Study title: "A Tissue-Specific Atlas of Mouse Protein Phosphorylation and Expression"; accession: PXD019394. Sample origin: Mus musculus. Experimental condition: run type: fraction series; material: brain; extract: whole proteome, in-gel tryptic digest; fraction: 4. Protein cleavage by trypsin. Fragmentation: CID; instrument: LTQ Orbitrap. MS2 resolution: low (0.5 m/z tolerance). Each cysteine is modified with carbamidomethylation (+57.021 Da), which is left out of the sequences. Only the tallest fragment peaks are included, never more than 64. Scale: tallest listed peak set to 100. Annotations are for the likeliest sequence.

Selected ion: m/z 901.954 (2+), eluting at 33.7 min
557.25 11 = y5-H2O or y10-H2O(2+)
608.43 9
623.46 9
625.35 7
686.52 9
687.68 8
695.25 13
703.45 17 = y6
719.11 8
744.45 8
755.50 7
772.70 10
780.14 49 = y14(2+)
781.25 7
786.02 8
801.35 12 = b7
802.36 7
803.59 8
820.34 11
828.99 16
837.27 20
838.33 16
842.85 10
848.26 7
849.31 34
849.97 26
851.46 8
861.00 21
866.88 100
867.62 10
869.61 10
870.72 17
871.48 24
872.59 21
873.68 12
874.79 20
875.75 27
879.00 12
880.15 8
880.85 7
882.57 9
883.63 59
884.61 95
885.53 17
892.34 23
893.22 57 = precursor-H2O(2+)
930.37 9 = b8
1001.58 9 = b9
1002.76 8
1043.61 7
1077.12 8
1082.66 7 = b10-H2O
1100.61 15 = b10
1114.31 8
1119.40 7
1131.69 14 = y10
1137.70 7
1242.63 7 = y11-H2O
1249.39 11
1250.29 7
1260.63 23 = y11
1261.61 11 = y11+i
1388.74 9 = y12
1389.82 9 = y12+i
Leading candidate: EDAVKEEEAVKEEAVK - 0.99
PTMs: none | Monoisotopic mass: 1801.8945 Da | Matched intensity: 24% | Backbone bonds with an ion: 8 of 15 | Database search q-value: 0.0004 | Protein match: Cell cycle and apoptosis regulator protein 2 (Ccar2, Q8VDP4) | Protein's organism: Mus musculus | Neutral mass: 1801.893 Da | Order taken from the database: E1-D2, A3-V4, K11-K16